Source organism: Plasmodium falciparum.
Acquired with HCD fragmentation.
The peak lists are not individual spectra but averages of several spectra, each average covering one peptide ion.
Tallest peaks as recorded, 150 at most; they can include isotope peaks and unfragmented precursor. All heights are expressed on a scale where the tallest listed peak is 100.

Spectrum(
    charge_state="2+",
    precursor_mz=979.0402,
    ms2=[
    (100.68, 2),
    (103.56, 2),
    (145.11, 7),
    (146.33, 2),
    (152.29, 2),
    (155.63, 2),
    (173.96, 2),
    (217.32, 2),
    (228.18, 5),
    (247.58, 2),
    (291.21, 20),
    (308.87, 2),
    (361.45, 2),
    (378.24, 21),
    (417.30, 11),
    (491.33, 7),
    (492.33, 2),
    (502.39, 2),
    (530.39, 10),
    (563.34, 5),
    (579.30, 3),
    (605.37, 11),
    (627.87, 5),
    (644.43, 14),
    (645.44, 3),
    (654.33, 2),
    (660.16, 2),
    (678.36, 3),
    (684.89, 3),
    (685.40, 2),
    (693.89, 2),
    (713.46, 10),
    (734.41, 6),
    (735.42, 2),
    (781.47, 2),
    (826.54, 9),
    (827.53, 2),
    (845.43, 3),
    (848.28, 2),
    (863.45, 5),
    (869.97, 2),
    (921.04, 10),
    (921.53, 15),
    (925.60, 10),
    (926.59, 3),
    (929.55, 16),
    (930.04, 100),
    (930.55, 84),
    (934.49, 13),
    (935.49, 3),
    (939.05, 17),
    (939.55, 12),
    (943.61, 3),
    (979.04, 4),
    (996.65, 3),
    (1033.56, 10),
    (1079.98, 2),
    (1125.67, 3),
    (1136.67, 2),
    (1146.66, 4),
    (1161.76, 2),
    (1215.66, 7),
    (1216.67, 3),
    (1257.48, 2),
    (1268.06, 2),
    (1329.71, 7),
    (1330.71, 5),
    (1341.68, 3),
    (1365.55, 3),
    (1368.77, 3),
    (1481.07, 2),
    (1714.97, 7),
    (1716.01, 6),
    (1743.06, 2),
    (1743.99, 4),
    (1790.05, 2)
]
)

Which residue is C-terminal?
Lysine, symbol K.

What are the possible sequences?
[+144.1021]-K[+144.1021]INS[+79.9663]LVAEENLSK[+144.1021], probability 99%

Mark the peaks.
145.11 cleaved tag, 291.21 y1, 378.24 y2, 417.30 b1, 491.33 y3, 492.33 y3+i, 502.39 a2, 530.39 b2, 563.34 b8-H3PO4(2+), 605.37 y4, 627.87 b9-H3PO4(2+), 644.43 b3, 684.89 b10-H3PO4(2+), 685.40 b10-H3PO4(2+)+i, 713.46 b4-H3PO4, 734.41 y5, 735.42 y5+i, 826.54 b5-H3PO4, 827.53 b5-H3PO4+i, 845.43 y6-H2O, 863.45 y6, 925.60 b6-H3PO4, 930.04 p-H3PO4(2+), 930.55 p-H3PO4(2+)+i, 934.49 y7, 935.49 y7+i, 979.04 p(2+), 996.65 b7-H3PO4, 1033.56 y8, 1125.67 b8-H3PO4, 1146.66 y9, 1215.66 y10-H3PO4, 1216.67 y10-H3PO4+i, 1329.71 y11-H3PO4, 1330.71 y11-H3PO4+i, 1368.77 b10-H3PO4

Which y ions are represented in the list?
y1, y2, y3, y4, y5, y6, y7, y8 and y9.

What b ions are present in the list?
b1, b2 and b3.

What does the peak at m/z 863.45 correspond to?
At m/z 863.45: y6, corresponding to the last 6 residues (EENLSK), charge 1+.